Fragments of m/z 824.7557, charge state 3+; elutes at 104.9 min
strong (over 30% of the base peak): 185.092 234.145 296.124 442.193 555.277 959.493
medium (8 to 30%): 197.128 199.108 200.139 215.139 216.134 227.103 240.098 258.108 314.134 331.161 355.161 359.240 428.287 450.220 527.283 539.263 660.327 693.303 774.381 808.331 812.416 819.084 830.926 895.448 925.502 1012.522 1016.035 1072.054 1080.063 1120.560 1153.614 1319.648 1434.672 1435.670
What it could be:
1) SPEQLKELLDLELRDGGESESK, high
Modified residues: none
Error: +2.5 ppm
Backbone bonds with an ion: 14 of 21
Species: Dicentrarchus labrax
Neutral mass: 2471.245 Da
Stretches of unproven order: S1-P2, L11-E12, L13-R14, G16-E18, S19-E20, S21-K22
Labelled peaks: 234.145 y2, 450.220 y4, 693.303 y7, 808.331 y8, 539.263 y10 2+, 1319.648 y12, 660.327 y12 2+, 1434.672 y13, 774.381 y14 2+, 830.926 y15 2+, 895.448 y16 2+, 959.493 y17 2+, 1016.035 y18 2+, 1080.063 y19 2+, 185.092 b2, 314.134 b3, 442.193 b4, 555.277 b5, 812.416 b7, 925.502 b8, 1153.614 b10, 216.134 y2-H2O, 296.124 b3-H2O, 527.283 a5, 819.084 precursor-NH3 3+, 199.108 int(PE-CO), 227.103 int(PE), 240.098 int(EQ-H2O), 258.108 int(EQ), 355.161 int(PEQ), 1435.670 y13 M+1

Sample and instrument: Sample origin: Dicentrarchus labrax. Conditions of this sample: material: liver; time: 85 days of feeding. Digestion: trypsin. MS used: Q Exactive.